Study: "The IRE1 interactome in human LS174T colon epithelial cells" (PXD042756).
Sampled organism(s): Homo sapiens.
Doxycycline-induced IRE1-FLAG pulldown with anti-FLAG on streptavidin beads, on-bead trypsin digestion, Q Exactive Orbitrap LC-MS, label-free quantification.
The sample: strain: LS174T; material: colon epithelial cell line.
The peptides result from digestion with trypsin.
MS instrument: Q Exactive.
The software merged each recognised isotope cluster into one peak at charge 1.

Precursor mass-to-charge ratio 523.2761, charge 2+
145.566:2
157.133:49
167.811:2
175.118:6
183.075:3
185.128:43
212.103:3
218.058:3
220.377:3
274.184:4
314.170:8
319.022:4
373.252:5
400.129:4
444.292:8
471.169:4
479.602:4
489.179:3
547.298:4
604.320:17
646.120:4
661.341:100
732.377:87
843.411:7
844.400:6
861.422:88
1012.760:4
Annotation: 175.118 -> y1 +R | 274.184 -> y2 +V | 373.252 -> y3 +V | 444.292 -> y4 +A | 547.298 -> y5 +C | 604.320 -> y6 +G | 661.341 -> y7 +G | 732.377 -> y8 +A | 861.422 -> y9 +E | 185.128 -> b2 +AL | 314.170 -> b3 +E | 843.411 -> y9-H2O | 844.400 -> y9-NH3 | 157.133 -> a2 | 218.058 -> int GGC
First choice: ALEAGGCAVVR
Est. probability: 0.99
Mods: none; Formula: C43H76N14O14S; Theoretical neutral mass: 1044.5386 Da; Precursor mass error: -0.9 ppm; Explained intensity: 92%; Protein's organism: Homo sapiens